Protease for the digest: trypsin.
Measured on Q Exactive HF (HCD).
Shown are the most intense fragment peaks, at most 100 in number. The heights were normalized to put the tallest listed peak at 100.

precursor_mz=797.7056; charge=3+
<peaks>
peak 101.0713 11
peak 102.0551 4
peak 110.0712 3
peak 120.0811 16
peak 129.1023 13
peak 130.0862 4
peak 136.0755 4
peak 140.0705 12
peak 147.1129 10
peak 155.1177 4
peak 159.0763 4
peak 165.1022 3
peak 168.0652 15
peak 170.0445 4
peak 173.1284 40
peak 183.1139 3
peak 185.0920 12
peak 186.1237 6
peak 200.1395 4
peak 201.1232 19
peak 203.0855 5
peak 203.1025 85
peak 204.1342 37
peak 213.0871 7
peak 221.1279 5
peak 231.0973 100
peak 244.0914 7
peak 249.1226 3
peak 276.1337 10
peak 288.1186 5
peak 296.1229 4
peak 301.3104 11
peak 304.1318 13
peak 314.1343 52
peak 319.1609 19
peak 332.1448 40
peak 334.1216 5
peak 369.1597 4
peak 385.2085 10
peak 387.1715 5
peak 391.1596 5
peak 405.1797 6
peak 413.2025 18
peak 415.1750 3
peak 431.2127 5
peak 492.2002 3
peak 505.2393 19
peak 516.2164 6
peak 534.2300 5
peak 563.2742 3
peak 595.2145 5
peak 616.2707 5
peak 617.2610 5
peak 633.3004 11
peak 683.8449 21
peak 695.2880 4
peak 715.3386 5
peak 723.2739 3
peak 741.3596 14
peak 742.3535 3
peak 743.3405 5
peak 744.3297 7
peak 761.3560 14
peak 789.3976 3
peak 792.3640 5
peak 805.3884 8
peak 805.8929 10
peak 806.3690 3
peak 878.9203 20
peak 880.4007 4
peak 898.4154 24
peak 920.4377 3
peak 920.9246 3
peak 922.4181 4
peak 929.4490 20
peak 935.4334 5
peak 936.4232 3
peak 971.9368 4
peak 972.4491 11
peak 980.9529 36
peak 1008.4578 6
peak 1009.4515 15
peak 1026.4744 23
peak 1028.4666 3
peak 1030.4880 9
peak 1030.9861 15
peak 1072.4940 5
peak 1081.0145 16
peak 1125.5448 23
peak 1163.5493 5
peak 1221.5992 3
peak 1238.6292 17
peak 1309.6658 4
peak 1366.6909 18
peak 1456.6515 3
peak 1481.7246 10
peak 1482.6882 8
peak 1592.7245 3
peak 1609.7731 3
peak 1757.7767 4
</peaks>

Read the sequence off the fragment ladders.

In neutral form, the 3+ precursor at m/z 797.7056 has a mass of 2390.095 Da.

y series, C-terminal end first, starting from the mass of water plus a proton (19.018):
y1 147.1129: +128.0951 = K
y2 204.1342: +57.0213 = G
y3 319.1609: +115.0267 = D
y4 505.2393: +186.0784 = W
y5 633.3004: +128.0611 = Q
y6 761.3560: +128.0556 = Q
y7 898.4154: +137.0594 = H
y8 1026.4744: +128.0590 = Q
y9 1125.5448: +99.0704 = V
y10 1238.6292: +113.0844 = L/I
y11 1309.6658: +71.0366 = A
y12 1366.6909: +57.0251 = G
y13 1481.7246: +115.0337 = D
y14 1609.7731: +128.0485 = Q
From the final y ion to the full peptide (MH+): 781.33 = a gap, left open

b series (read from the N-terminus; start 1.007, a proton):
b2 231.0973: +230.0900 = tentatively E + T, or M + V, order unknown
b3 332.1448: +101.0475 = T
b4 431.2127: +99.0679 = V

Across the two ladders, b 431.2127 to the complement of y 1609.7731: 351.12 = a gap, left open

From these steps alone: <gap 230.0900>TV<gap 351.12>QDGALVQHQQWDGK. I and L are not distinguished.

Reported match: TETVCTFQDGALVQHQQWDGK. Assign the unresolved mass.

230.0900 Da is TE, whose residues add up to 230.090.
351.12 Da is CTF, whose residues add up to 351.125.
The whole peptide comes to 2390.096 Da, against 2390.095 measured.

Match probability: 0.99
Fragment assignments: 147.1129 y1; 204.1342 y2; 319.1609 y3; 505.2393 y4; 633.3004 y5; 761.3560 y6; 898.4154 y7; 1026.4744 y8; 1125.5448 y9; 563.2742 y9++; 1238.6292 y10; 1309.6658 y11; 1366.6909 y12; 683.8449 y12++; 1481.7246 y13; 741.3596 y13++; 1609.7731 y14; 805.3884 y14++; 878.9203 y15++; 929.4490 y16++; 980.9529 y17++; 1030.4880 y18++; 1081.0145 y19++; 231.0973 b2; 332.1448 b3; 431.2127 b4; 129.1023 y1-H2O; 130.0862 y1-NH3; 186.1237 y2-H2O; 616.2707 y5-NH3; 743.3405 y6-H2O; 744.3297 y6-NH3; 880.4007 y7-H2O; 1008.4578 y8-H2O; 1009.4515 y8-NH3; 1221.5992 y10-NH3; 920.4377 y16-H2O++; 920.9246 y16-NH3++; 971.9368 y17-H2O++; 972.4491 y17-NH3++; 1072.4940 y19-NH3++; 213.0871 b2-H2O; 314.1343 b3-H2O; 413.2025 b4-H2O; 516.2164 b5-H2O; 617.2610 b6-H2O; 935.4334 b17-NH3++; 1028.4666 b18-NH3++; 203.1025 a2; 173.1284 internal TV-CO; 183.1139 internal TV-H2O; 201.1232 internal TV; 203.0855 internal VC; 221.1279 internal TF-CO; 244.0914 internal QD; 249.1226 internal TF; 276.1337 internal FQ; 304.1318 internal TVC; 391.1596 internal FQD; 405.1797 internal TVCT; 101.0713 imm. Q; 102.0551 imm. E; 110.0712 imm. H; 120.0811 imm. F; 805.8929 y14++ iso1; 1030.9861 y18++ iso1